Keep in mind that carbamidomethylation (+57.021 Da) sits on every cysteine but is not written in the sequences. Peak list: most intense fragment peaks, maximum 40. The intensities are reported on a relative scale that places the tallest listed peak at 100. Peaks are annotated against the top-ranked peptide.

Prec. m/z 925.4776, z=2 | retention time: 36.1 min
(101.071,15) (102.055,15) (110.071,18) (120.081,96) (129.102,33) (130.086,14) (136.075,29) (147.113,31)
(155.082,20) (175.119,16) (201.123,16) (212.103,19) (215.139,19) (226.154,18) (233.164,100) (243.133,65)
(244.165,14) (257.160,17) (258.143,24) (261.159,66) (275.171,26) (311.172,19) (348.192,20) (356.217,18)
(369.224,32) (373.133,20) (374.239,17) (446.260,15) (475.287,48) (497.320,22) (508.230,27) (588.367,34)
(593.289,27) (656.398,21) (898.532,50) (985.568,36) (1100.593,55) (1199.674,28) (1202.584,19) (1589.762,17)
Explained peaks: a2 233.16, imm(F) 120.08, b2 261.16, y10 1100.59, y8 898.53, y4 475.29, y9 985.57, y5 588.37, y1-H2O 129.10, y1 147.11, y2 275.17, y2-NH3 258.14, b3 348.19, int(LT) 215.14, int(PNV) 311.17, int(PN) 212.10, y3 374.24, y2-H2O 257.16, int(LS) 201.12, imm(Q) 101.07, imm(E) 102.06, y1-NH3 130.09
Candidate sequences:
- FLSSSEVDSPNVLTVQK, almost certain
Molecular formula: C81H132N20O29
Calculated mass: 1848.9469 Da
Share of listed intensity explained: 64%
From protein: Zinc finger protein 217 (ZNF217, O75362)
Protein positions: 972-988
Neutral mass: 1848.941 Da

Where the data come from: Organism of origin: Homo sapiens. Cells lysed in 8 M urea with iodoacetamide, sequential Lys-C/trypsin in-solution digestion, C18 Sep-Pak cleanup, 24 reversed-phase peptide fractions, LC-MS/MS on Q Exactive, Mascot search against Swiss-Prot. Sample conditions: run type: fraction series; strain: HCCLM3; material: cells; health: hepatocellular carcinoma; method: Q Exactive, data-dependent LC-MS/MS. How were the ions fragmented? By HCD.